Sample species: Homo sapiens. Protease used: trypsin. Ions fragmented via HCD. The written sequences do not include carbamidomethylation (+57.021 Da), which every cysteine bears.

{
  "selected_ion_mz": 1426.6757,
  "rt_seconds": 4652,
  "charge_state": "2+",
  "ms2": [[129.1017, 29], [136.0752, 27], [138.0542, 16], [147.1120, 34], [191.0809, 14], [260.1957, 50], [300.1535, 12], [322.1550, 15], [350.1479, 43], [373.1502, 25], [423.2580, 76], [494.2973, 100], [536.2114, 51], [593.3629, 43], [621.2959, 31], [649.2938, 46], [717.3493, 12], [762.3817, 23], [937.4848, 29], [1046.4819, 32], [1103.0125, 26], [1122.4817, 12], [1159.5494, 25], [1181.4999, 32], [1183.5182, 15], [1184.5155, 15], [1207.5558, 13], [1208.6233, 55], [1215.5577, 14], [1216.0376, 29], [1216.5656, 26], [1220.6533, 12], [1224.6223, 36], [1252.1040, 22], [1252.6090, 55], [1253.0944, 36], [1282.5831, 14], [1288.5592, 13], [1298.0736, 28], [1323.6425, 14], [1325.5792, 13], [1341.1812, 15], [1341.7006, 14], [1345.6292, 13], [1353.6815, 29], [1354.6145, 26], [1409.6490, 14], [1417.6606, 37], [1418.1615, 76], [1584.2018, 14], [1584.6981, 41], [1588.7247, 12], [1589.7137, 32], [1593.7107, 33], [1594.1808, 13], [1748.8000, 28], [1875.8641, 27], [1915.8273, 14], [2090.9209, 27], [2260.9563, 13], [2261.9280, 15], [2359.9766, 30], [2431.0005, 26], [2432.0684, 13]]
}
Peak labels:
y_1	147.1120
y_2	260.1957
y_3	423.2580
y_4	494.2973
y_5	593.3629
y_8	937.4848
y_10	1208.6233
y_11	1323.6425
y_15	1875.8641
y_21++	1252.1040
b_2	350.1479
b_4	536.2114
b_5	649.2938
b_6	762.3817
b_20++	1215.5577
y_1-H2O	129.1017
b_21-NH3++	1288.5592
a_2	322.1550
a_5	621.2959
prec-H2O++	1417.6606
prec-NH3++	1418.1615
internal-GEI	300.1535
internal-WGE	373.1502
Imm-Y	136.0752
y_21++ 13C	1252.6090
First choice: YWGEIISQQYNFDRDNTEVAYLK - 99%
Mods: none; Mass error: -3.0 ppm; Cleavages seen: 13 of 22; Source protein: Insulin-degrading enzyme (IDE, P14735); Organism: Homo sapiens; Order taken from the database: Y1-W2, G3-E4, S7-Q8, Q9-F12, R14-D15, N16-E18